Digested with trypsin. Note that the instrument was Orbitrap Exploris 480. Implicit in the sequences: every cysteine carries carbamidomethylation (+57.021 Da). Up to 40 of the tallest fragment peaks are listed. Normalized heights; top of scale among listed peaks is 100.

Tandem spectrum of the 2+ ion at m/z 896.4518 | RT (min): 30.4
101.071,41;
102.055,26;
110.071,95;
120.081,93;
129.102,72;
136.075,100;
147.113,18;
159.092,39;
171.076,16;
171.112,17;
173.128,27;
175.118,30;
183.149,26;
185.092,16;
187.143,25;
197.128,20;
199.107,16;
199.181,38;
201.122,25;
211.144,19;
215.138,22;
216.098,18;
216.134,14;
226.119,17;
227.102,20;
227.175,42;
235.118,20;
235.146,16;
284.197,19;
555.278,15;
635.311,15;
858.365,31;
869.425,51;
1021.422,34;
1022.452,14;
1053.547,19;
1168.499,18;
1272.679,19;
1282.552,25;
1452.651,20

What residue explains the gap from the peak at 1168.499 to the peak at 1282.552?
A residue mass of 114.043, that of asparagine (N), matches the observed gap of 114.053.

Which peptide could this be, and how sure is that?
ILLGLNFYGMDYSASK
How sure: very strong, 99%

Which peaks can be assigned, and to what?
120.081 is F immonium | 129.102 is y1-H2O | 136.075 is Y immonium | 147.113 is y1 | 199.181 is a2 | 216.134 is y2-H2O | 227.175 is b2 | 284.197 is internal LLG | 555.278 is y5 | 858.365 is y8 | 1021.422 is y9 | 1168.499 is y10 | 1282.552 is y11 | 1452.651 is y13

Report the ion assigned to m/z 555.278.
What appears at m/z 555.278 is y5, namely the last 5 residues (YSASK), charge 1+.

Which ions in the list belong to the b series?
b2.